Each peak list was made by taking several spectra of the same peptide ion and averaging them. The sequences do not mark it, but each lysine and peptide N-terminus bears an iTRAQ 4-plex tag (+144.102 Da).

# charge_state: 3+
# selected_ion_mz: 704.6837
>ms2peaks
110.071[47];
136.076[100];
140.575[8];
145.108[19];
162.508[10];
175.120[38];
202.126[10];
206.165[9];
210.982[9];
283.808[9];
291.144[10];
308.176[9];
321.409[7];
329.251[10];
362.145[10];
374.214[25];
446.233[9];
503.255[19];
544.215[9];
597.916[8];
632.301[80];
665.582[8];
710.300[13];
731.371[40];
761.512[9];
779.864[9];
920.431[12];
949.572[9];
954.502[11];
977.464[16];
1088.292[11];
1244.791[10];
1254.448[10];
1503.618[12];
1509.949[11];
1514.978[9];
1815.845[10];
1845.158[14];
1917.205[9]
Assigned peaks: 175.120 -> y1+ +R, 710.300 -> y5+, 920.431 -> y7+ +PL, 977.464 -> y8+ +G, 374.214 -> b3+ +TGA, 503.255 -> b4+ +E, 632.301 -> b5+ +E, 731.371 -> b6+ +V, 136.076 -> immonium Y, 145.108 -> tag ion
Potential peptides:
- TGAEEVYQLGPLNEYER 99%
PTMs: only the fixed ones | Formula: C90[13C]3H142N23[15N]O32 | Matched intensity: 54% | From protein: Malate dehydrogenase 2, peroxisomal (PMDH2, Q9ZP05) | Position in protein: 315-331 | Order not fixed by the main ion series: T1-A3, Y7-L9, P11-L12, N13-E16

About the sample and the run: Source species: Arabidopsis thaliana. Fragmentation technique: HCD.